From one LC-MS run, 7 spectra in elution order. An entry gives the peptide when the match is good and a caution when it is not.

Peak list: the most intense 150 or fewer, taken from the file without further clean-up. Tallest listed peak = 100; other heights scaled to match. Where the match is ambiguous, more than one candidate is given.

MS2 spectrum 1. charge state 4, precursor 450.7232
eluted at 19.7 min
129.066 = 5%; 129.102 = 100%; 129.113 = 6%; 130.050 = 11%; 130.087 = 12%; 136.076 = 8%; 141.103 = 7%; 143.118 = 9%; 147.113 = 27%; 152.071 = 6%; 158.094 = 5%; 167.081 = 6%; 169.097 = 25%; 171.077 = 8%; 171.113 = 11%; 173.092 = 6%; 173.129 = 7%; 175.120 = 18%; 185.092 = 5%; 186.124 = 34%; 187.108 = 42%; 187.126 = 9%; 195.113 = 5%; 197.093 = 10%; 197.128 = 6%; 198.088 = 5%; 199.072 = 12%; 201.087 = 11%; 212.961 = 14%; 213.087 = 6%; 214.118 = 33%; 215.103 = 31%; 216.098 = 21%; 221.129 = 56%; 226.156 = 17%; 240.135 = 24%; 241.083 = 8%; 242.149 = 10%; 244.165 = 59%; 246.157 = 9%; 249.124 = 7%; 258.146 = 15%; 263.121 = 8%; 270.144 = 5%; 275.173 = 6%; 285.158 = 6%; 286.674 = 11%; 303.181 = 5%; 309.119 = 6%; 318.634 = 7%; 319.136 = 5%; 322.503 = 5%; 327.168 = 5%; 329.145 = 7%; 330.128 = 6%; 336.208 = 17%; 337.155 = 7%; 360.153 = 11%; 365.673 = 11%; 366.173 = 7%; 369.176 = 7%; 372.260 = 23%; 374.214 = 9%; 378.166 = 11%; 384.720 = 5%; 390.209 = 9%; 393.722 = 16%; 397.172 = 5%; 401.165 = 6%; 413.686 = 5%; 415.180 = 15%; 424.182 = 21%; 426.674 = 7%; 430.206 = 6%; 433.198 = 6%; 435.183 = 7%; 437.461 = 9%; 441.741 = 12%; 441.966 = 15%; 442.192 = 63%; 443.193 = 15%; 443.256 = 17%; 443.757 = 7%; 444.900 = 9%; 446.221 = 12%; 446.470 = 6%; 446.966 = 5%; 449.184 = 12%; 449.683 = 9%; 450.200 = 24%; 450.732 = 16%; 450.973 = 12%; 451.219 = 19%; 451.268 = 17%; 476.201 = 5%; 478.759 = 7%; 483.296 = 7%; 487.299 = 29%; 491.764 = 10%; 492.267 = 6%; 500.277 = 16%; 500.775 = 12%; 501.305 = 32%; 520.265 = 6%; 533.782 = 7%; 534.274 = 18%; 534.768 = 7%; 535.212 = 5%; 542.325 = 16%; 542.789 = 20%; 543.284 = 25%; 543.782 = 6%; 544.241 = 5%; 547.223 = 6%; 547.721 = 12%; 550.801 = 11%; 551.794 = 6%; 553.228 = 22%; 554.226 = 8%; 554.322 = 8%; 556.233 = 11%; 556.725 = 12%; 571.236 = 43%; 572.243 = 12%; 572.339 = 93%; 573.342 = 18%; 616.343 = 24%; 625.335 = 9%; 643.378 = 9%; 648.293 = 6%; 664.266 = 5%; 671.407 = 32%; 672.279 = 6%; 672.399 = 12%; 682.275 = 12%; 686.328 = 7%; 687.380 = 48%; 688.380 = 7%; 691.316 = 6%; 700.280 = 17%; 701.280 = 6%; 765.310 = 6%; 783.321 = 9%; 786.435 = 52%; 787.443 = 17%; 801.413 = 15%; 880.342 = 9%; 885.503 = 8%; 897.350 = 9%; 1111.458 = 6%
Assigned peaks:
| m/z | ion |
|---|---|
| 129.102 | y1-H2O |
| 130.087 | y1-NH3 |
| 143.118 | internal-VA-CO |
| 147.113 | y1 |
| 171.077 | a2 |
| 171.113 | internal-VA |
| 173.092 | internal-AE-CO |
| 186.124 | internal-NV-CO |
| 187.108 | internal-VD-CO |
| 187.126 | internal-NV-CO iso1 |
| 198.088 | internal-TN-H2O |
| 199.072 | b2 |
| 201.087 | internal-AE |
| 213.087 | b4-NH3++ |
| 214.118 | internal-NV |
| 215.103 | internal-VD |
| 216.098 | internal-TN |
| 226.156 | y2-H2O |
| 240.135 | internal-EK-H2O |
| 242.149 | y4-H2O++ |
| 244.165 | y2 |
| 258.146 | internal-EK |
| 286.674 | y5++ |
| 327.168 | b3 |
| 329.145 | internal-NVD |
| 336.208 | y6++ |
| 372.260 | y3 |
| 384.720 | y7-H2O++ |
| 393.722 | y7++ |
| 401.165 | b7++ |
| 415.180 | internal-DVAE |
| 424.182 | b4-H2O |
| 442.192 | b4 |
| 443.193 | b4 iso1 |
| 443.256 | y8++ |
| 443.757 | y8++ iso1 |
| 446.221 | parent-H2O++++ |
| 446.470 | parent-NH3++++ |
| 483.296 | y4-H2O |
| 491.764 | y9-NH3++ |
| 492.267 | y9-NH3++ iso1 |
| 500.277 | y9++ |
| 500.775 | y9++ iso1 |
| 501.305 | y4 |
| 550.801 | y10++ |
| 553.228 | b5-H2O |
| 554.226 | b5-H2O iso1 |
| 556.233 | b10-H2O++ |
| 556.725 | b10-NH3++ |
| 571.236 | b5 |
| 572.243 | b5 iso1 |
| 572.339 | y5 |
| 573.342 | y5 iso1 |
| 671.407 | y6 |
| 672.279 | a6 |
| 700.280 | b6 |
| 701.280 | b6 iso1 |
| 783.321 | b7-H2O |
| 786.435 | y7 |
| 787.443 | y7 iso1 |
| 885.503 | y8 |
| 897.350 | b8-H2O |
| 1111.458 | b10-H2O |
Proposed sequence: E(-18.01)SKDEETNVDVAEKPK
Estimated confidence: doubtful
Close rivals: ES(-18.01)KDEETNVDVAEKPK [doubtful]; ESKD(-18.01)EETNVDVAEKPK [doubtful]; ESKDE(-18.01)ETNVDVAEKPK [doubtful]
The peaks do not settle the modification site.

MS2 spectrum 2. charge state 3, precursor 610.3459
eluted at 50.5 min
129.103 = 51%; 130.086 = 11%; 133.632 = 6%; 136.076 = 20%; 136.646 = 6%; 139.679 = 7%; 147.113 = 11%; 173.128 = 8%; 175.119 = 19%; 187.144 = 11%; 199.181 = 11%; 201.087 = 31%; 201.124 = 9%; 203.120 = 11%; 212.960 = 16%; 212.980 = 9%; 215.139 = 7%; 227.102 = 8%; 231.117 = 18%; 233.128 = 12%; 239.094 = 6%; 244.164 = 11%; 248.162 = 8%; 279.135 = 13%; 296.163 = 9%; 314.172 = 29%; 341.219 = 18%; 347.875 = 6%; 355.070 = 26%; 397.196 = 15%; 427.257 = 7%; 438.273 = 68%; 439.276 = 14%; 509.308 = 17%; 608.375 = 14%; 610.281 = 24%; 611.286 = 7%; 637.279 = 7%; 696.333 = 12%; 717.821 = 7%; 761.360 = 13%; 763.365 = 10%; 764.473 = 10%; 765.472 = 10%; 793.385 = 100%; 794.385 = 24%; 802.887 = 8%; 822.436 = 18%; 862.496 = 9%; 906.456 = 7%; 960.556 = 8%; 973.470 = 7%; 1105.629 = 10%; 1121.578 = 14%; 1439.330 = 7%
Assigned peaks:
| m/z | ion |
|---|---|
| 129.103 | y1-H2O |
| 130.086 | y1-NH3 |
| 147.113 | y1 |
| 244.164 | y2 |
| 341.219 | y3 |
| 438.273 | y4 |
| 439.276 | y4 iso1 |
| 509.308 | y5 |
| 608.375 | y6 |
| 764.473 | y8 |
| 765.472 | y8 iso1 |
| 822.436 | b8 |
| 1121.578 | b11 |
Proposed sequence: LKPEGAPELEGVVAPPPK picked at isotope +1
Estimated confidence: confident

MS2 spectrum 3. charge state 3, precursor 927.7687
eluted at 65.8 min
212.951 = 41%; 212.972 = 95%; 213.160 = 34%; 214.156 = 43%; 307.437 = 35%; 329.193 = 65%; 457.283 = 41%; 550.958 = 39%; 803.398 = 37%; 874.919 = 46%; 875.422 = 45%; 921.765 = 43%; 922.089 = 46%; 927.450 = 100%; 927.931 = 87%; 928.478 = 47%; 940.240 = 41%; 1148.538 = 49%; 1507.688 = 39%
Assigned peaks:
| m/z | ion |
|---|---|
| 214.156 | a2 |
| 329.193 | y3 |
| 457.283 | y4 |
| 874.919 | y15++ |
| 875.422 | y15++ iso1 |
| 921.765 | parent-NH3+++ |
| 1148.538 | y19++ |
| 1507.688 | y13 |
Proposed sequence: QLDQC(+71.04)EMILQASEYEDLENKPGR picked at isotope +1
Estimated confidence: tentative

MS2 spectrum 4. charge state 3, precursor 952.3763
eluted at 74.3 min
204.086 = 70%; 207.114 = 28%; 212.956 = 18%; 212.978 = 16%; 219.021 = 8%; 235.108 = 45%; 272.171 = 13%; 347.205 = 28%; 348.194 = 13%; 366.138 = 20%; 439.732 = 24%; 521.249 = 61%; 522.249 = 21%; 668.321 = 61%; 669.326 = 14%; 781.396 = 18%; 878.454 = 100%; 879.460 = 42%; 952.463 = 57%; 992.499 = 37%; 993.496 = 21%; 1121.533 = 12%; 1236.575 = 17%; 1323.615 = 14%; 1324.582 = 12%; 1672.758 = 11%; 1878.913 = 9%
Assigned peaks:
| m/z | ion |
|---|---|
| 207.114 | a2 |
| 235.108 | b2 |
| 347.205 | y3 |
| 348.194 | b3 |
| 439.732 | y7++ |
| 521.249 | y4 |
| 522.249 | y4 iso1 |
| 668.321 | y5 |
| 669.326 | y5 iso1 |
| 781.396 | y6 |
| 878.454 | y7 |
| 879.460 | y7 iso1 |
| 992.499 | y8 |
| 993.496 | y8 iso1 |
| 1121.533 | y9 |
| 1236.575 | y10 |
| 1323.615 | y11 |
Proposed sequence: SFLC(+71.04)DGDNDC(+71.04)GDM(+15.99)SDENPLFC(+71.04)ATR picked at isotope +1
Estimated confidence: fairly confident

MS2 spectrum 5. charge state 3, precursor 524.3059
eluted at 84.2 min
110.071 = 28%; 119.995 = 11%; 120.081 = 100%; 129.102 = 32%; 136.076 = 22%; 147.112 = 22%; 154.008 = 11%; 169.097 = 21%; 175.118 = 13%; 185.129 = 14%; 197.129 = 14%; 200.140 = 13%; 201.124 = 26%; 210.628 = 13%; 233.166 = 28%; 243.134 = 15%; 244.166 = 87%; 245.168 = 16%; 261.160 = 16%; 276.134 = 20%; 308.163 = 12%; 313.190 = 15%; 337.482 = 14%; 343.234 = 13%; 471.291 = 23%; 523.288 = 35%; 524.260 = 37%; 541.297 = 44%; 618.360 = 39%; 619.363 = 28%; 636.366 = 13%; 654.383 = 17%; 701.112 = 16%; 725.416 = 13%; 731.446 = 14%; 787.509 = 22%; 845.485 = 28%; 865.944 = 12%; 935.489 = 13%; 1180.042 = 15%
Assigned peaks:
| m/z | ion |
|---|---|
| 120.081 | immonium F |
| 129.102 | y1-H2O |
| 147.112 | y1 |
| 185.129 | internal-AL |
| 197.129 | internal-VP |
| 233.166 | internal-LF-CO |
| 244.166 | y2 |
| 245.168 | y2 iso1 |
| 261.160 | internal-LF |
| 276.134 | internal-FQ |
| 313.190 | b3 |
| 343.234 | y3 |
| 471.291 | y4 |
| 541.297 | b5 |
| 618.360 | y5 |
| 619.363 | y5 iso1 |
| 636.366 | b6-H2O |
| 654.383 | b6 |
| 725.416 | b7 |
| 731.446 | y6 |
| 845.485 | y7 |
Proposed sequence: QALLDIANLFQVPK picked at isotope +1
Estimated confidence: confident

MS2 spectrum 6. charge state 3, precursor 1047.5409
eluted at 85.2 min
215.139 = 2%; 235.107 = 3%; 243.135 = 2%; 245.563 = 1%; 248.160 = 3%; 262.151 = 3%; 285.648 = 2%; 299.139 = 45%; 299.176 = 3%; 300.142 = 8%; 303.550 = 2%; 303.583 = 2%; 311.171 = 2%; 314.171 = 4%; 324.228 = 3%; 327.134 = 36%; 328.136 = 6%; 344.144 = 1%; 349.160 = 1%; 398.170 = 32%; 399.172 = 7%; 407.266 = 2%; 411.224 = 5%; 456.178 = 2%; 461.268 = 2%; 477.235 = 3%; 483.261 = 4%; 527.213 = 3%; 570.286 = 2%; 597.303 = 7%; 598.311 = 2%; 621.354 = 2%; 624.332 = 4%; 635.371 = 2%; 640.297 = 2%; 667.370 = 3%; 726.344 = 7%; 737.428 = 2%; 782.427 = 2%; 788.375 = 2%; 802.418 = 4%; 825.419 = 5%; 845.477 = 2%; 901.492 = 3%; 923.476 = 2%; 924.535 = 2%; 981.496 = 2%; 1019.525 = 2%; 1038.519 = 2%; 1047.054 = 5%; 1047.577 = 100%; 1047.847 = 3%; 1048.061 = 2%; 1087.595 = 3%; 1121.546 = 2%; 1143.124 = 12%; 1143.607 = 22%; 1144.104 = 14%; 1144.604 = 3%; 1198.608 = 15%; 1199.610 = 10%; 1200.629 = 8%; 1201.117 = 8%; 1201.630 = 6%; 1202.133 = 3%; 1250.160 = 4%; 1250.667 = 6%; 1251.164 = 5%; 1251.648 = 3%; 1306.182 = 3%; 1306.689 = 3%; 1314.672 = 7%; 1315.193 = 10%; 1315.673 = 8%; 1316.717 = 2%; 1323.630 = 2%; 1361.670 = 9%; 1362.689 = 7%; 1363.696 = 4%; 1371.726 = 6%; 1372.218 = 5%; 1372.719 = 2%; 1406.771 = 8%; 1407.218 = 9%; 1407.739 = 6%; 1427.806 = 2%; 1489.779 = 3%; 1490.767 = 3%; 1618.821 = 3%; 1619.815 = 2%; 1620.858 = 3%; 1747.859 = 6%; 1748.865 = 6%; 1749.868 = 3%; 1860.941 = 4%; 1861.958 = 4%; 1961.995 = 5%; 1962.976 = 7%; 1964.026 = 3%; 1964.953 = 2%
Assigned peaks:
| m/z | ion |
|---|---|
| 215.139 | internal-LT |
| 235.107 | internal-YA |
| 243.135 | internal-IE |
| 248.160 | y2 |
| 299.139 | a2 |
| 300.142 | a2 iso1 |
| 314.171 | internal-AIE |
| 324.228 | internal-PLL |
| 327.134 | b2 |
| 328.136 | b2 iso1 |
| 344.144 | internal-EVD |
| 398.170 | b3 |
| 399.172 | b3 iso1 |
| 411.224 | y3 |
| 477.235 | internal-YAIE |
| 597.303 | y4 |
| 598.311 | y4 iso1 |
| 640.297 | b5 |
| 726.344 | y5 |
| 825.419 | y6 |
| 981.496 | y15++ |
| 1019.525 | b17++ |
| 1143.124 | y18++ |
| 1198.608 | y9 |
| 1199.610 | y9 iso1 |
| 1200.629 | y19++ |
| 1250.160 | y20++ |
| 1250.667 | y20++ iso1 |
| 1251.164 | y20++ iso2 |
| 1306.182 | y21-NH3++ |
| 1306.689 | y21-NH3++ iso1 |
| 1314.672 | y21++ |
| 1361.670 | y10 |
| 1489.779 | y11 |
| 1618.821 | y12 |
| 1619.815 | y12 iso1 |
| 1747.859 | y13 |
| 1748.865 | y13 iso1 |
| 1749.868 | y13 iso2 |
| 1860.941 | y14 |
| 1861.958 | y14 iso1 |
| 1961.995 | y15 |
Proposed sequence: YYAIEVDPLLTIEEKYPYIVEWYTK picked at isotope +2
Estimated confidence: confident

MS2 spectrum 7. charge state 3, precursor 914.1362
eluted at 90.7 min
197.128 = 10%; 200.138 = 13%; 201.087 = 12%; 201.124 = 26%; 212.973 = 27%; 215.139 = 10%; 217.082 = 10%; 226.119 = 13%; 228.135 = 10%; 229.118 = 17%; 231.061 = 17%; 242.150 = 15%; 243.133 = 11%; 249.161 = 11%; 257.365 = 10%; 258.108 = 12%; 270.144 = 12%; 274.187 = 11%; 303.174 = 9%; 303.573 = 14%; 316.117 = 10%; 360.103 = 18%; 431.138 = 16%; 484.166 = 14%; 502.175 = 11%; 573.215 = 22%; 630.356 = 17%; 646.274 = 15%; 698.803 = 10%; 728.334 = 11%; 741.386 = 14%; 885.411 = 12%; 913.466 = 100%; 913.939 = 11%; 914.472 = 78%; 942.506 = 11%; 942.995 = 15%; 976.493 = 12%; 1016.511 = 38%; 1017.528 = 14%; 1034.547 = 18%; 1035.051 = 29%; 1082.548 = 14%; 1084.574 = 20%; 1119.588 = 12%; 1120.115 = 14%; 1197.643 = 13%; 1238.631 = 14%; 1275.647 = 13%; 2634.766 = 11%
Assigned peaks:
| m/z | ion |
|---|---|
| 231.061 | b2 |
| 242.150 | internal-AAV |
| 274.187 | y2 |
| 360.103 | b3 |
| 431.138 | b4 |
| 484.166 | b5-H2O |
| 502.175 | b5 |
| 573.215 | b6 |
| 942.506 | y17++ |
| 1016.511 | b20-H2O++ |
| 1034.547 | y19++ |
| 1035.051 | y19++ iso1 |
| 1238.631 | b13-H2O |
| 1275.647 | y11 |
Proposed sequence: DDEAAAVALSSLIHALDELDM(+15.99)VAVVR picked at isotope +1
Estimated confidence: fairly confident

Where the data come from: The sample was prepared from Bos taurus. Recorded for this sample: strain: German Holstein; material: kidney cortex and medulla; medium: total mixed ration, 15% crude protein. Proteins were subjected to digestion with trypsin. Source instrument: Q Exactive HF.